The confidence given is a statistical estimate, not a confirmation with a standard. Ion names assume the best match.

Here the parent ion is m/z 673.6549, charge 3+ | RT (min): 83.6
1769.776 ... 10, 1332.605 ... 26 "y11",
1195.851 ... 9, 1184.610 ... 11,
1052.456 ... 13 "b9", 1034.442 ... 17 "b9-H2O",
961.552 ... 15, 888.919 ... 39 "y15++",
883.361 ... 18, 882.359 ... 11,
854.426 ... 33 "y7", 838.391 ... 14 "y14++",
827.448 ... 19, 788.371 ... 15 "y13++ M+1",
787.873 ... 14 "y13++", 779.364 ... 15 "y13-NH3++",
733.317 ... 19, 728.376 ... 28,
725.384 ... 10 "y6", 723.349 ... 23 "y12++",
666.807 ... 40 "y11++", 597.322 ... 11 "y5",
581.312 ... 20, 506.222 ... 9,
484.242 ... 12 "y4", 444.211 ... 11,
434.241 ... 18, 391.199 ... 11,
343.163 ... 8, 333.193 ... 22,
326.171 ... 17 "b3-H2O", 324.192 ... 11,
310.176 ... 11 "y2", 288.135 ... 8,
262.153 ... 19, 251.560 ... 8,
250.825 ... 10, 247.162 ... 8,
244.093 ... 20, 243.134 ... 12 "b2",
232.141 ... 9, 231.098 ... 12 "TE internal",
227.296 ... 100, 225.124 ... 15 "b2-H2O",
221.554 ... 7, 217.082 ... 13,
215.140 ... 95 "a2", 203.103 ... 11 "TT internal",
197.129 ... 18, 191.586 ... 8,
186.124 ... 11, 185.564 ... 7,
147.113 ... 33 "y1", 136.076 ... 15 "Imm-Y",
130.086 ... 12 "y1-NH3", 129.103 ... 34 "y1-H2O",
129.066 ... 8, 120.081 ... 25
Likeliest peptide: ELTTEIDNNIEQISSYK + a sodium ion in place of a proton (+21.982 Da) (site open) [0.90]
Protein: Keratin, type I cytoskeletal 10 (KRT10, P13645)
Protein positions: 346-362
Protein's organism: Homo sapiens
Measured neutral mass: 2017.943 Da

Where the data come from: Taxon: Arabidopsis thaliana. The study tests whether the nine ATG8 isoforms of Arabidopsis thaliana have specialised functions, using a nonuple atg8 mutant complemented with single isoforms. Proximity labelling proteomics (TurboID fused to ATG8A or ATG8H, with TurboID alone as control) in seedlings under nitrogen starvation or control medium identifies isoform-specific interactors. Cleaved with trypsin. For these measurements the instrument was Orbitrap Exploris 480 and fragmentation was done by HCD.